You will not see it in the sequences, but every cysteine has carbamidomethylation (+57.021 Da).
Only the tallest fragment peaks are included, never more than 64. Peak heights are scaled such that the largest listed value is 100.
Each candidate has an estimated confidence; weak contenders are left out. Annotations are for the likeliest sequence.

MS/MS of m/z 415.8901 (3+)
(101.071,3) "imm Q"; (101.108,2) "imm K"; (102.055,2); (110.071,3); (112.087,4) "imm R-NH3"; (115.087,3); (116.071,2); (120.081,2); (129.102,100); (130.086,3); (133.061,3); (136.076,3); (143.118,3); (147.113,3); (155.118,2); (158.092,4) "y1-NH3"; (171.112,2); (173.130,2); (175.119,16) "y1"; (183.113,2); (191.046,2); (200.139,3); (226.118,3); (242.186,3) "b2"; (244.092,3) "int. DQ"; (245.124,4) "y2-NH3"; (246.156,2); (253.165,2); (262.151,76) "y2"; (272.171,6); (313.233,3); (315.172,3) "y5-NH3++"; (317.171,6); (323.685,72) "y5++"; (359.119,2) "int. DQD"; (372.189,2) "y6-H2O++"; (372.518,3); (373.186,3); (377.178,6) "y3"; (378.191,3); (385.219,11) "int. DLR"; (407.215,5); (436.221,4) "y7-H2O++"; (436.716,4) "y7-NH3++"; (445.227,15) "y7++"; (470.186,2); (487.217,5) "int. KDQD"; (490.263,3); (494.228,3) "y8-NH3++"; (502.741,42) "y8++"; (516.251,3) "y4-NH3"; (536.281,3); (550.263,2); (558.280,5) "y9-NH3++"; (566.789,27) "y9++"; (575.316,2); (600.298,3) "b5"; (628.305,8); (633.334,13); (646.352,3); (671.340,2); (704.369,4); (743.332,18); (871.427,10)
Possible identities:
- LKDQDLRDSR [99%]
Modified residues: none
From protein: U3 small nucleolar RNA-associated protein NOL7 (NOL7, Q9UMY1)
Organism: Homo sapiens
Measured neutral mass: 1244.648 Da
Order not fixed by the main ion series: Q4-D5, L6-R7

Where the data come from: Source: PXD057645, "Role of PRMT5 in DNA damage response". Sample species: Homo sapiens. Proteins were proteolysed with trypsin. Measured on Orbitrap Exploris 240 (HCD).